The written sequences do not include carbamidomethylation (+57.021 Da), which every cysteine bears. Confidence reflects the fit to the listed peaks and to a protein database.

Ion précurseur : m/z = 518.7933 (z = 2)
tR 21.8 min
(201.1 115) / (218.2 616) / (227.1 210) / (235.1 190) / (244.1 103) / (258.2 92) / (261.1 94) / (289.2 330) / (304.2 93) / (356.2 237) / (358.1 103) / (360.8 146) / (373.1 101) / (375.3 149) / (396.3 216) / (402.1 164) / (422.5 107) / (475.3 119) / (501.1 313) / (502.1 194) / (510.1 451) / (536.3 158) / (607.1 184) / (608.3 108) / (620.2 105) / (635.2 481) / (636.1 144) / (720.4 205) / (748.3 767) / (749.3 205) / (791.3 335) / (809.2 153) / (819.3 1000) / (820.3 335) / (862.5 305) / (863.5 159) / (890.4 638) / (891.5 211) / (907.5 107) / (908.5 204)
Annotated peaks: y2-NH3 (201.1) | y2 (218.2) | b2-NH3 (227.1) | b2 (244.1) | y3 (289.2) | b3-NH3 (356.2) | b3 (373.1) | y4 (402.1) | y8++ (475.3) | y5 (501.1) | precursor-H2O++ (510.1) | b4 (536.3) | b5 (635.2) | b5 M+1 (636.1) | b6 (748.3) | b6 M+1 (749.3) | b7 (819.3) | b7 M+1 (820.3) | b8 (890.4) | b8 M+1 (891.5)
Suggested sequence: SREYVLAAK [99%]
Elemental formula: C46H77N13O14
Calculated mass: 1035.5713 Da
Precursor mass error: +0.7 ppm
Matched intensity: 67%
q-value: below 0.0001
Source protein: Oligopeptide transport system permease protein AppC (appC, P42063)
Position in protein: 190-198
Taxon: Bacillus subtilis
Stretches of unproven order: none

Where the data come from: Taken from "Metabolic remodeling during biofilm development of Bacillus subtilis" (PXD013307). Derived from Bacillus subtilis subsp. subtilis NCIB 3610 = ATCC 6051 = DSM 10. Conditions of this sample: strain: NCIB 3610; material: pellicle biofilm cells; time: 32 h. Protein cleavage by trypsin. Fragmented by HCD. The fragment scans are low resolution (about ±0.5 m/z).